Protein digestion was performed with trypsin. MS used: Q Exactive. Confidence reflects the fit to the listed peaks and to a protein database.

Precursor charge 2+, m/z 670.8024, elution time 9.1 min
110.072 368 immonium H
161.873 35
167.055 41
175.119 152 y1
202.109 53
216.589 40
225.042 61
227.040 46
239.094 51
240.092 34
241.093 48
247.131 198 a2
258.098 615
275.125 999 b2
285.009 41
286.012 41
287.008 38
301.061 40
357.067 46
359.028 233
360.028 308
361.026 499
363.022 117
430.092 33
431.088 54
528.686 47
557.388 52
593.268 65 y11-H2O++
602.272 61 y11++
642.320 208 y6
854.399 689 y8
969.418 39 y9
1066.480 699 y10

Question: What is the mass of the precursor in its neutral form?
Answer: With 1.00728 as the proton mass, (m/z − 1.00728) × 2 = 1339.590 Da.

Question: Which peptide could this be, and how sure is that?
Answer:
1. HHPDPDASPPDR	0.99

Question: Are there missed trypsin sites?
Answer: Zero.

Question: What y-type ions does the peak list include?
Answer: y1, y6, y8, y9, y10 and y11.

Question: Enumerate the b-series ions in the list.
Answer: b2.

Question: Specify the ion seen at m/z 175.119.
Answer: That's y1 at m/z 175.119, in other words the last residue (R), charge 1+.